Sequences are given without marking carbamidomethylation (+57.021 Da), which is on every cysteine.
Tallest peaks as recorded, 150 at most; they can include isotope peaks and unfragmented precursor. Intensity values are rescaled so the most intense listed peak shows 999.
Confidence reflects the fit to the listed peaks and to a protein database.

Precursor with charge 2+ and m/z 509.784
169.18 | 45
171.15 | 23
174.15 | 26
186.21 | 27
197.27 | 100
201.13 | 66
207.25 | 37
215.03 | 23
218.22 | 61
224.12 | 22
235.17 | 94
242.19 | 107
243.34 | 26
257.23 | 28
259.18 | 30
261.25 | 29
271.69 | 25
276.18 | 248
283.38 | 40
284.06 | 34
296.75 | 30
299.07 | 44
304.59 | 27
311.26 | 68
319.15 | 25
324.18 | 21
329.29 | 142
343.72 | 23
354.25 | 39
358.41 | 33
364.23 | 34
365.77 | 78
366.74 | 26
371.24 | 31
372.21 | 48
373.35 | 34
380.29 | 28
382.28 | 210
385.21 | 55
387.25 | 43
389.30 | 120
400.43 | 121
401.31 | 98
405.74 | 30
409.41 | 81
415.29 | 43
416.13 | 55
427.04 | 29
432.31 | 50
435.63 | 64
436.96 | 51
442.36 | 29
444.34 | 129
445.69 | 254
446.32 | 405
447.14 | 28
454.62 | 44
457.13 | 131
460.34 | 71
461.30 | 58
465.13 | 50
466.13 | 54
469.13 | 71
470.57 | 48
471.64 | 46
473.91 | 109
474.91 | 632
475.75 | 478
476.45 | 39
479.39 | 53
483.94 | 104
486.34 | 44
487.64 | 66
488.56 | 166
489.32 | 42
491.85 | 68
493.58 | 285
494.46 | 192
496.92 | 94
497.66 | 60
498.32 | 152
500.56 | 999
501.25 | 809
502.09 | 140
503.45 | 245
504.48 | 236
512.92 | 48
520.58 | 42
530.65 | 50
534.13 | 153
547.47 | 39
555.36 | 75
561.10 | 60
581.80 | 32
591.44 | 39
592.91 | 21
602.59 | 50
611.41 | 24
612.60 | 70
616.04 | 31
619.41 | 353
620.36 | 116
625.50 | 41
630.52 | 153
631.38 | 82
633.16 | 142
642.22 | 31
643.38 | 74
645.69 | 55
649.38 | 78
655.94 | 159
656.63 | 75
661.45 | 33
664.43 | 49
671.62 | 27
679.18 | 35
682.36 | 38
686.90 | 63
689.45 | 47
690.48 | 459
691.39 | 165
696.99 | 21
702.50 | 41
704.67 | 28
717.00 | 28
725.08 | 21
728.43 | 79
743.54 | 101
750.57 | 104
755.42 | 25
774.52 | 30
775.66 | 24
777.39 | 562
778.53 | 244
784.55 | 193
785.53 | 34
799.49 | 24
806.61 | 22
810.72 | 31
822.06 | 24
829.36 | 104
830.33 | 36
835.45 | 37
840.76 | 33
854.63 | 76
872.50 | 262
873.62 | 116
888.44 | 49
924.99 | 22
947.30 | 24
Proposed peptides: {"AGLSAMVLEK": 0.99}
PTMs: none | Theoretical neutral mass: 1017.5529 Da | Bond coverage: 6 of 9 | Observed mass: 1017.553 Da
Labelled peaks:
242.19 → b3
276.18 → y2
311.26 → b4-H2O
329.29 → b4
382.28 → b5-H2O
389.30 → y3
400.43 → b5
500.56 → prec-H2O^2
619.41 → y5
620.36 → y5 M+1
630.52 → b7
631.38 → b7 M+1
690.48 → y6
691.39 → y6 M+1
743.54 → b8
777.39 → y7
778.53 → y7 M+1
872.50 → b9
873.62 → b9 M+1

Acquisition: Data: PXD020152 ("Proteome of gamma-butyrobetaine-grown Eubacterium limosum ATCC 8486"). Biological source: Eubacterium limosum. The sample: strain: ATCC 8486; genome: CP019962.1; material: cells; treatment: gamma-butyrobetaine as growth substrate; dose: 50 mM; medium: defined anaerobic low salt medium. Digested with trypsin. Tandem mass spectra were obtained on Orbitrap Fusion. The fragment scans are low resolution (about ±0.5 m/z).